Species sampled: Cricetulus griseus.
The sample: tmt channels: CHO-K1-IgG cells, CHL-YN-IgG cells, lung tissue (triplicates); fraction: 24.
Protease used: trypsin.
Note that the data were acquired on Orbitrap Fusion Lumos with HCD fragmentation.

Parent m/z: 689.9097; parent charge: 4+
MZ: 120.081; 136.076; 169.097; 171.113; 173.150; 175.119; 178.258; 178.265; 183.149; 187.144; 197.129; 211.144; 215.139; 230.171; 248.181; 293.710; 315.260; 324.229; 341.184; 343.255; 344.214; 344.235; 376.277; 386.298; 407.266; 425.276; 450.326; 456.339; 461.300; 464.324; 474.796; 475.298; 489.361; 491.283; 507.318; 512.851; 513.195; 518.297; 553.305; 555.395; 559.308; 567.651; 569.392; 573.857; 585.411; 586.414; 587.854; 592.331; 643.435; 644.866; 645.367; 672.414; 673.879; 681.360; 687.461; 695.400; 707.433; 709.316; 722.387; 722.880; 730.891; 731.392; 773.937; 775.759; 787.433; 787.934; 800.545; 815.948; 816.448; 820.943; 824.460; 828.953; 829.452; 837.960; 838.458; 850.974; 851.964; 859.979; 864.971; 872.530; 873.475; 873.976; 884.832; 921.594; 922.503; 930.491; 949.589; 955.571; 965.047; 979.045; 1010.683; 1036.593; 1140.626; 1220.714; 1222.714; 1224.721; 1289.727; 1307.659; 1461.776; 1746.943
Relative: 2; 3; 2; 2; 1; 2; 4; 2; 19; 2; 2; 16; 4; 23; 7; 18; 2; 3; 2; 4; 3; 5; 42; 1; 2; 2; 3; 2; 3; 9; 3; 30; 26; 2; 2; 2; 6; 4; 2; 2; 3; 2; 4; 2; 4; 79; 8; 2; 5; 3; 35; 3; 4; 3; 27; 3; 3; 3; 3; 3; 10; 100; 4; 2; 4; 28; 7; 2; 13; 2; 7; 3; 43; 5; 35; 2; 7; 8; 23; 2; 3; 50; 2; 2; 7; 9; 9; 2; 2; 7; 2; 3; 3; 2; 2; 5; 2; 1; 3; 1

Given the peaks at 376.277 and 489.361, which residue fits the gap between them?
Gap of 113.084 observed, consistent with residue mass 113.084 for leucine or isoleucine (L/I).

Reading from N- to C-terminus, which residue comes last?
Residue: lysine (K).

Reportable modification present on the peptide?
Yes. To be listed: a TMT 6/10/11-plex tag on the N-terminus, a TMT 6/10/11-plex tag on K4 and a TMT 6/10/11-plex tag on K19.

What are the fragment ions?
120.081: imm(F)
169.097: AP internal
183.149: PL-CO internal
187.144: IT-CO internal
197.129: IT-H2O internal
211.144: PL internal
215.139: IT internal
230.171: intact tag
293.710: y3++
324.229: PLI internal
344.214: b1
344.235: y4++
376.277: y1
425.276: PLIT internal
475.298: b4++
489.361: y2
491.283: b2
513.195: PQDGD internal
569.392: y3-NH3
586.414: y3
587.854: b6++
592.331: b3
645.367: b7++
673.879: b8++
687.461: y4
722.387: b9-H2O++
722.880: b9-NH3++
731.392: b9++
787.934: b10++
800.545: y5
829.452: b11-H2O++
838.458: b11++
864.971: b12-H2O++
873.976: b12++
921.594: a4
922.503: b13++
949.589: b4
979.045: b14++
1010.683: y7
1289.727: b7
1461.776: b9
1746.943: b12

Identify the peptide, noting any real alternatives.
1. (tmt)-NFTK(tmt)PQDGDITAPLITPLK(tmt) (prob. 99%)

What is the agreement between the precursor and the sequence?
The calculated m/z comes out at 689.9096, for an error of +0.2 ppm.